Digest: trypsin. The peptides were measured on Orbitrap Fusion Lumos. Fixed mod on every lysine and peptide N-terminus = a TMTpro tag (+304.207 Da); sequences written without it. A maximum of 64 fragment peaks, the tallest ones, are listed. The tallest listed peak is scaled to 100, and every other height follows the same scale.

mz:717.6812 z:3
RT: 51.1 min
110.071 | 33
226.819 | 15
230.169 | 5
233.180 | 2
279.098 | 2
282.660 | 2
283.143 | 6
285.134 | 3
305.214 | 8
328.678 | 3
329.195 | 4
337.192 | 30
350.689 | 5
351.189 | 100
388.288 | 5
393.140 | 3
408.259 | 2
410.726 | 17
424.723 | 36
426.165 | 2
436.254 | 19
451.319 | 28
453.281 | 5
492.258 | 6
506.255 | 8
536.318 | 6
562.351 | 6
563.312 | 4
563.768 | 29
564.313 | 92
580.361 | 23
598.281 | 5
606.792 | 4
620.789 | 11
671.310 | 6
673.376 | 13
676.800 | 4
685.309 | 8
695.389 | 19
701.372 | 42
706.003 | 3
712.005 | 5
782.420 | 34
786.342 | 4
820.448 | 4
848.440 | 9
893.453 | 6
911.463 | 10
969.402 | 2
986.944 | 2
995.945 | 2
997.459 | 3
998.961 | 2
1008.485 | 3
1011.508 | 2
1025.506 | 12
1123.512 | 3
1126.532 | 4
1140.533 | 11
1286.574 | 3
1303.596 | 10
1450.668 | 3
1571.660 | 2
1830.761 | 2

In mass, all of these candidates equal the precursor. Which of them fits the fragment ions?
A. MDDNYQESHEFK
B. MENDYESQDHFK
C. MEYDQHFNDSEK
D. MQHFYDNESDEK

Answer: D (MQHFYDNESDEK).

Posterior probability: 99%
Fragment ions: 110.071: Imm-H, 279.098: internal YD, 285.134: internal HF, 305.214: whole tag, 351.189: b3^2, 393.140: internal YDN, 408.259: a1, 424.723: b4^2, 426.165: internal FYD, 436.254: b1, 451.319: y1, 506.255: b5^2, 536.318: a2, 562.351: y2-18, 563.768: b6^2, 564.313: b2, 580.361: y2, 620.789: b7^2, 673.376: a3, 676.800: b8-17^2, 685.309: b8^2, 695.389: y3, 701.372: b3, 712.005: p-17^3, 782.420: y4, 786.342: b10^2, 820.448: a4, 848.440: b4, 893.453: y5-18, 911.463: y5, 1008.485: y6-17, 1011.508: b5, 1025.506: y6, 1123.512: y7-17, 1126.532: b6, 1140.533: y7, 1286.574: y8-17, 1303.596: y8, 1450.668: y9, 1571.660: b10